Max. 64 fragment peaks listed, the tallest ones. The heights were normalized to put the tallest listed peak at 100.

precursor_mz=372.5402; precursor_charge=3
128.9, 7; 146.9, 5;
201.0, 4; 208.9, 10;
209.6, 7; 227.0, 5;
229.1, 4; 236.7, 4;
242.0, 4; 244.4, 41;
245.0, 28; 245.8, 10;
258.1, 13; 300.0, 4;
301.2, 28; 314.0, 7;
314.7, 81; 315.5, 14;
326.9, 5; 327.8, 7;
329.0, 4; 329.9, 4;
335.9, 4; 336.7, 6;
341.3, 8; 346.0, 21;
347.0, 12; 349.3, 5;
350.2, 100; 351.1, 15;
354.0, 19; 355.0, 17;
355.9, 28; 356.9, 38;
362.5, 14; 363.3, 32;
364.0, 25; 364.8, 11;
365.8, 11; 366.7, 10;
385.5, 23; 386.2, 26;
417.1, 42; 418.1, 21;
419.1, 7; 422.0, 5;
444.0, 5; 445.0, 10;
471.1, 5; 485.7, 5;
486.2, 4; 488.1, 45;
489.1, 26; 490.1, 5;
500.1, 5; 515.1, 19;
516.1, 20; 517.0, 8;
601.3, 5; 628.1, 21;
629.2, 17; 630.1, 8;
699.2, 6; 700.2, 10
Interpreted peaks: y4^2 (208.9), y10^2 (515.1), y5^2 or y2 (244.4)
Suggested sequence: STQKSPATAPK, less likely, 25%

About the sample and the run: Biological source: Homo sapiens. Cleaved with trypsin. Measurements were performed with LTQ Orbitrap Velos as the instrument. Fragment tolerance: 0.5 m/z.